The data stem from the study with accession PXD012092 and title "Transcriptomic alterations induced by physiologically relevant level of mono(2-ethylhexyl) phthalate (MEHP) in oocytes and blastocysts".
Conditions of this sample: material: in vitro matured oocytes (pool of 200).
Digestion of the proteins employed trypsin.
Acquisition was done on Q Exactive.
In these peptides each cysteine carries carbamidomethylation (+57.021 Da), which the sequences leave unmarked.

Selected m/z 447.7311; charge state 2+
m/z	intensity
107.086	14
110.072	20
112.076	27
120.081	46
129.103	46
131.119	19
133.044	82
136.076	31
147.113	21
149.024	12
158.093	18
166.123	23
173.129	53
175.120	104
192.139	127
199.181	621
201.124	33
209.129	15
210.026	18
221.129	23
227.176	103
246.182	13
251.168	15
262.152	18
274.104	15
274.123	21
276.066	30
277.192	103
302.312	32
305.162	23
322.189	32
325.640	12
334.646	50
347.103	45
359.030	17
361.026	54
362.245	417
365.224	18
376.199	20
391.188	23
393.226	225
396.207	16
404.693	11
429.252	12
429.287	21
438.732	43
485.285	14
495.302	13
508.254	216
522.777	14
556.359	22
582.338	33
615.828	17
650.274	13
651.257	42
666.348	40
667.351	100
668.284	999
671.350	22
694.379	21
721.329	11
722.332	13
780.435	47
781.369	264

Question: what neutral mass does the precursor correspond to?
Take the m/z, subtract 1.00728, multiply what remains by 2, and you get 893.448 Da.

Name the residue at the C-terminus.
It is arginine (R).

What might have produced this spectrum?
LLCDAFR
Est. probability: 0.99
Could also be: -

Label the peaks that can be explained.
y1+: 175.120
y2+: 322.189
y3+: 393.226
y4+: 508.254
y5+: 668.284
y5++: 334.646
y6+: 781.369
y6++: 391.188
b2+: 227.176
y1-NH3+: 158.093
y2-NH3+: 305.162
y3-NH3+: 376.199
y5-H2O+: 650.274
y5-NH3+: 651.257
y5-H2O++: 325.640
a2+: 199.181
int LC: 274.123
int CD: 276.066
int CDA: 347.103
Imm-F: 120.081
Imm-C(cam): 133.044

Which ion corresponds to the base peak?
The m/z 668.284 peak is y5+, meaning the last 5 residues (CDAFR), charge 1+.